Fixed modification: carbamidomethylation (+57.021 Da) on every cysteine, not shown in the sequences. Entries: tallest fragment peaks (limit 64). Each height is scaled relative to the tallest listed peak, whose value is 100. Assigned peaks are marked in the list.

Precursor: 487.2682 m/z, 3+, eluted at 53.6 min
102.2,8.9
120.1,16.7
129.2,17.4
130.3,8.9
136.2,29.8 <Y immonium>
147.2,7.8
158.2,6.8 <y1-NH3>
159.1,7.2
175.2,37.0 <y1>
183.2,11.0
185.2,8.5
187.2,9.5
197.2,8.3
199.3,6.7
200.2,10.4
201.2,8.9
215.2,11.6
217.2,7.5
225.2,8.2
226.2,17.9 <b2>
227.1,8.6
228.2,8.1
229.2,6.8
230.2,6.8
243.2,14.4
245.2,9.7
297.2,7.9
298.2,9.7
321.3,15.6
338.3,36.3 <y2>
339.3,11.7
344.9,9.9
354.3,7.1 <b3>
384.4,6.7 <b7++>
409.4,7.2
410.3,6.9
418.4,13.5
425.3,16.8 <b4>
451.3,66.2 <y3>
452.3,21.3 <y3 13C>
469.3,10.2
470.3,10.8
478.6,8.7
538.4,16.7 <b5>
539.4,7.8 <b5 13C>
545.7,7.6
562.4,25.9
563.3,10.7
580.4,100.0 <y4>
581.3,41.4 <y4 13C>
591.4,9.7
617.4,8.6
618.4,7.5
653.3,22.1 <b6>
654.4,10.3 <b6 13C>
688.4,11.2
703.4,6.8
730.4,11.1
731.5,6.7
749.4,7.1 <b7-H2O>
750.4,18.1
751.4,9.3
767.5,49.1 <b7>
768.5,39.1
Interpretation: KPQALDNIEIYR [almost certain]
Monoisotopic mass: 1458.7831 Da
Matched intensity: 50%
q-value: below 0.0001
Residues the ladder does not order: K1-P2

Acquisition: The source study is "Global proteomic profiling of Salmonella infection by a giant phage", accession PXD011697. The specimen is from Salmonella phage SPN3US. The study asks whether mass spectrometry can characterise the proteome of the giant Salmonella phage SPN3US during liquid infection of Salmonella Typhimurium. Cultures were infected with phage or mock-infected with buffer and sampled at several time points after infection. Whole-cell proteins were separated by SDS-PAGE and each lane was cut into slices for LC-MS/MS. Conditions of this sample: material: cells; medium: M9CA medium with glucose. Proteins were cut into peptides with trypsin. Instrument: Orbitrap Fusion Lumos. Fragments were measured at unit resolution, so match them within 0.5 m/z.